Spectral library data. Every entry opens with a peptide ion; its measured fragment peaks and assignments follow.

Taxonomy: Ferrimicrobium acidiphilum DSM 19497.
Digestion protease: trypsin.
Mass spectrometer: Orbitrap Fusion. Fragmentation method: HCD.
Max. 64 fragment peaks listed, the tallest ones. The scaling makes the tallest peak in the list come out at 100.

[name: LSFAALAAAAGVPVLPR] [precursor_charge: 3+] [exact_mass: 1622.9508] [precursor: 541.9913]
#MZ,Intensity (%),assignment
581.378,100,y5
291.192,33,y5++
173.397,31,
737.468,17,y7
944.520,10,b11
745.424,9,b8
408.735,8,
808.505,7,y8
674.390,7,b7
385.255,6,y3
816.462,6,b9
614.335,5,
484.325,5,y4
685.373,5,
444.253,5,
373.214,4,
472.765,4,
680.435,4,
873.491,3,
879.546,3,y9
490.265,3,b5
201.124,3,b2
1184.813,3,
558.705,3,
656.369,2,
197.127,2,int VP
177.170,2,
240.673,2,
173.129,2,a2
185.007,2,
163.142,2,
142.212,2,
$$$$
Reliability: 0.99

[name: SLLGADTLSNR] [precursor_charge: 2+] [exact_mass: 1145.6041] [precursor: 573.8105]
#MZ,Intensity (%),assignment
833.411,100,y8
946.494,49,y9
766.444,43,
173.392,38,
173.128,38,a2
853.478,33,
201.123,32,b2
705.352,26,y6
835.466,22,
166.086,22,
590.324,21,y5
981.537,20,
277.118,20,
276.134,19,
776.391,19,y7
313.187,19,
341.181,16,
493.272,16,
120.080,15,
216.098,15,
364.151,13,
653.359,12,
169.133,12,
473.751,11,y9++
242.114,10,
410.239,10,
419.244,10,
806.439,9,
622.392,9,
363.728,8,
501.784,8,
369.729,8,
426.270,8,
325.224,8,
376.194,8,y3
489.276,7,y4
748.433,7,
678.346,7,
830.420,7,
354.724,6,
641.359,6,
129.102,6,
171.112,6,
556.296,6,
469.275,6,
385.209,5,
373.181,5,
837.483,5,
581.310,5,
294.144,5,
555.266,5,
513.286,5,
833.591,5,
197.128,5,
709.428,4,
809.910,4,
789.413,4,
298.177,4,
383.727,4,
317.112,4,
110.071,4,
635.351,4,
381.176,4,
415.715,4,
$$$$
Reliability: 0.99

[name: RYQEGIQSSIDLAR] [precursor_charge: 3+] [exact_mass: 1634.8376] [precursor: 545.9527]
#MZ,Intensity (%),assignment
634.299,100,b5
747.382,87,b6
761.419,80,y7
934.407,59,
660.970,45,
474.268,42,y4
707.372,39,
889.479,35,y8
694.652,29,
740.342,29,
820.452,28,
819.380,27,
876.893,26,
587.352,26,y5
636.334,26,
674.387,22,y6
872.453,20,y8-NH3
436.237,19,y8-H2O++
601.348,19,
187.144,18,
875.437,17,b7
623.274,15,
271.141,14,
173.128,13,int SI-CO
719.388,13,a6
753.358,13,
577.277,13,b4
317.651,11,b5++
775.862,11,
359.241,11,y3
466.263,11,
448.229,11,b3
745.359,11,
1031.482,11,b9-H2O
483.718,10,
584.921,10,
201.123,10,int SI
175.119,10,y1
871.472,10,y8-H2O
879.401,10,
360.194,9,
869.373,8,
1049.512,8,b9
712.812,7,
143.081,7,
743.411,7,y7-H2O
173.407,7,
417.711,7,
834.419,7,
289.140,7,b4++
750.348,7,
215.141,6,
701.858,6,
258.144,6,
1390.011,6,
180.415,6,
1306.947,6,
246.157,6,y2
143.118,5,
290.481,5,
164.515,4,
142.520,4,
$$$$
Reliability: 0.99